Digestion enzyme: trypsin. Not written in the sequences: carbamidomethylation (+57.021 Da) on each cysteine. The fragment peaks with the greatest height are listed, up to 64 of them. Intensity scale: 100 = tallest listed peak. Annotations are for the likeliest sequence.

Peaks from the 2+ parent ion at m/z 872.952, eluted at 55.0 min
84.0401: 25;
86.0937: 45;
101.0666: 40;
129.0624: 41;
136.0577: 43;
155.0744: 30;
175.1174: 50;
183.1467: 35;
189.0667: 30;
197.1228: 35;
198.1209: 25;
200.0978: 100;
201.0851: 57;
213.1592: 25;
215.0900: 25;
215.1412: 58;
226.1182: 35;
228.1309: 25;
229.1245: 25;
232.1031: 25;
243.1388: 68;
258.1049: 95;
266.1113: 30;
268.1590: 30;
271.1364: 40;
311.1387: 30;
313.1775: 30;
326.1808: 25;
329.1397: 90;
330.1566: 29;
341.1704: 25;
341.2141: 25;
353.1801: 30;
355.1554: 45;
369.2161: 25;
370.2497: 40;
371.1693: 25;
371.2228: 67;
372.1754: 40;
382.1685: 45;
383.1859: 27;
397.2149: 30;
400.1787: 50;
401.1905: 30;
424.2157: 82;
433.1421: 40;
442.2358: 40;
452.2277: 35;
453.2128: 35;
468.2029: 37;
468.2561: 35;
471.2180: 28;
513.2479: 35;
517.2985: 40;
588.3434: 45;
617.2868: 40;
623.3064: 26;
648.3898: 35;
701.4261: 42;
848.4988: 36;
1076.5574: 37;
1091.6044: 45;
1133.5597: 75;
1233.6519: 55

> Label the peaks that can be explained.
- 517.2985: y4
- 588.3434: y5
- 701.4261: y6
- 1076.5574: y9
- 1133.5597: y10
- 200.0978: b3
- 271.1364: b4
- 400.1787: b5
- 513.2479: b6
- 370.2497: y3-H2O
- 371.2228: y3-NH3
- 382.1685: b5-H2O
- 258.1049: internal GAE
- 433.1421: internal GMED
- 442.2358: internal LAEQ
- 86.0937: imm L/I

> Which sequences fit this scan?
AAGAELVGMEDLAEQIK, firm, 99%

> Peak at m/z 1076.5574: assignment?
That peak, m/z 1076.5574, is y9: the last 9 residues (MEDLAEQIK), charge 1+.